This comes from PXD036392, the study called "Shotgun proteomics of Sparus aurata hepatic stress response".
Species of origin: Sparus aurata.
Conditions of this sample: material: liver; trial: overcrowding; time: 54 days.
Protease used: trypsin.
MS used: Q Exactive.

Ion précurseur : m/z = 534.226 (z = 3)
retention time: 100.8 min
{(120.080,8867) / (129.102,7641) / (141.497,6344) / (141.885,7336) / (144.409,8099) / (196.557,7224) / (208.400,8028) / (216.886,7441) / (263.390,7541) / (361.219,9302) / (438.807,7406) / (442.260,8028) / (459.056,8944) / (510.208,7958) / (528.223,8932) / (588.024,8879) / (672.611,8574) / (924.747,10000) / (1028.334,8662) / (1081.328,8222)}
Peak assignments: 510.21 is b5-H2O+, 528.22 is b5+
Suggested sequence: [Gln->pyro-Glu]-QMDGLMYVC[Carbamidomethyl]MDVR
P(correct): 60%
Also possible: n/a
Observed mass: 1599.656 Da